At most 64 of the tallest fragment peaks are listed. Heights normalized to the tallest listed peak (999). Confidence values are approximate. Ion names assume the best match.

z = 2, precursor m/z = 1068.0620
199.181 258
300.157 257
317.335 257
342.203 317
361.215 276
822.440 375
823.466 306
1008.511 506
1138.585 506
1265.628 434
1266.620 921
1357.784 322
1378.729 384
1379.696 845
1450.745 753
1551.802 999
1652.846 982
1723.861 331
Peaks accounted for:
- y3, 361.215
- y8, 822.440
- y9, 1008.511
- y11, 1265.628
- y12, 1378.729
- b3, 342.203
- a2, 199.181
- int. LDA, 300.157
Rank 1: ILDAATTALQEWGYGLASVR
Certainty: 90%
Alternative assignments: none found
Modifications: none; Elemental formula: C96H151N25O30; Theoretical neutral mass: 2134.1059 Da; Precursor mass error: +1.7 ppm; Backbone bonds with an ion: 6 of 19; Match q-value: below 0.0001; Neutral mass: 2134.109 Da

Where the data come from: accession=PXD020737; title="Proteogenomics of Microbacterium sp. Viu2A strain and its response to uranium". The sample material stems from Microbacterium sp. Shotgun proteomics of the bacterium Microbacterium sp. Viu2A exposed to 10 µM uranyl nitrate versus an unexposed control. Cells were sampled 30 min, 4 h and 24 h after exposure, and proteins were identified against a database derived from the strain's complete genome. Proteins separated briefly by SDS-PAGE, excised as polyacrylamide bands, trypsin-digested; peptides analysed by nanoLC-MS/MS on a Q Exactive HF with a 180-min gradient. Experimental condition: strain: Viu2A. For digestion, trypsin was used. The spectra were recorded on Q Exactive HF.